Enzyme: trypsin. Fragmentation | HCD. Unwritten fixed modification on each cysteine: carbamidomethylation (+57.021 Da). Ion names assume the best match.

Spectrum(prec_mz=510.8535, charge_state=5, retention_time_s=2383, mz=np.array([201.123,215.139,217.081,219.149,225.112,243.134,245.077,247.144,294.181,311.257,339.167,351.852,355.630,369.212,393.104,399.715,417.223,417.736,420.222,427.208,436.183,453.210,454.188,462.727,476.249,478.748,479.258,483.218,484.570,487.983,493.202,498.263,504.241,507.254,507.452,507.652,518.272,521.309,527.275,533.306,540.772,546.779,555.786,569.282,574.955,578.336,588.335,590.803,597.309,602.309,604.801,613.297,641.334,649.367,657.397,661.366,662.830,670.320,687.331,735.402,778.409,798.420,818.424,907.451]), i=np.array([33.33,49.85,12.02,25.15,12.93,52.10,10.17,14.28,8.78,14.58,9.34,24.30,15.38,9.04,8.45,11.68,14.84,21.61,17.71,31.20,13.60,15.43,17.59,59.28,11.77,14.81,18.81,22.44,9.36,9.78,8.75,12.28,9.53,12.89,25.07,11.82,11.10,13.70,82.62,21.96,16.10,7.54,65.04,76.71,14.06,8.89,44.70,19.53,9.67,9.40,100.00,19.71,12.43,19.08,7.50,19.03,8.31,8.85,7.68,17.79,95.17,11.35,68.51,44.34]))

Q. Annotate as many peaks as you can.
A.
ion	m/z
y4	420.222
y5	533.306
y6	661.366
y7	798.420
y7++	399.715
y9++	478.748
y10++	527.275
y10+++	351.852
y11++	555.786
b5	602.309
b7++	427.208
b8++	462.727
b10++	540.772
b11++	569.282
b12++	604.801
b13++	670.320
y10-H2O++	518.272
y11-H2O++	546.779
y12-H2O++	597.309
y13-H2O++	662.830
parent-H2O^5	507.254
parent-NH3^5	507.452
internal-IS	201.123
internal-MHNA	454.188
parent-NH3^5 isotope	507.652

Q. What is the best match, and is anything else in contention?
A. RNISMHNAVGGAMTGPGTHQLSSAR - 0.99

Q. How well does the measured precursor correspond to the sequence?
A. The deviation from the calculated m/z of 510.8541 is -1.1 ppm.